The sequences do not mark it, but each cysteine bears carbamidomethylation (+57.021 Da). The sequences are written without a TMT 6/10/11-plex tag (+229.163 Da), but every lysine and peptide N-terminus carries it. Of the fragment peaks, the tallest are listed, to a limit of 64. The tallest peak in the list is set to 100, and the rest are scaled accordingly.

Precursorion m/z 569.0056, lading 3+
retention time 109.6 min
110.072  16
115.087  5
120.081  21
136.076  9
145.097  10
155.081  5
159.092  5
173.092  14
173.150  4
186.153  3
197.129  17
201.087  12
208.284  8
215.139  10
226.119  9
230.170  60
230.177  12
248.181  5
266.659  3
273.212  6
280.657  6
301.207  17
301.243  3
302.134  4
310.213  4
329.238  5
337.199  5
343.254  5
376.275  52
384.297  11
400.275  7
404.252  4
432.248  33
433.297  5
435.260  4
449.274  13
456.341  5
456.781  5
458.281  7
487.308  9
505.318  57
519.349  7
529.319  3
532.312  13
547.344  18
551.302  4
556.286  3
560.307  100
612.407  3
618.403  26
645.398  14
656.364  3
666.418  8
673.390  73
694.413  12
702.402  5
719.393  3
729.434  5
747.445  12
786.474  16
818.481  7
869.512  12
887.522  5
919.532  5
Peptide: AMQLLTAEIEK [99%]
Chemical formula: C70[13C]8H135N15[15N]2O22S
Bond coverage: 10 of 10
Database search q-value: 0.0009
Organism: Homo sapiens
Measured neutral mass: 1703.995 Da
Specificity: one end was not made by the enzyme
Order not fixed by the main ion series: none
Assignments:
145.097  int. TA-28
155.081  int. TA-18
173.092  int. TA
197.129  int. LT-18
201.087  int. AE
215.139  int. LT
230.170  intact tag
273.212  a1
301.207  b1
302.134  int. TAE
376.275  y1
404.252  a2
432.248  b2
487.308  y2-18
505.318  y2
532.312  a3
560.307  b3
618.403  y3
645.398  a4
656.364  b4-17
673.390  b4
729.434  y4-18
747.445  y4
786.474  b5
818.481  y5
869.512  b6-18
887.522  b6
919.532  y6

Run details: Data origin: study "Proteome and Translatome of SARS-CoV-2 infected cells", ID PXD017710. The analysed material came from Homo sapiens. Recorded for this sample: run type: fraction series; material: cells; fraction: 5. Protease: trypsin. Mass spectrometer: Q Exactive HF. Fragmentation method: HCD.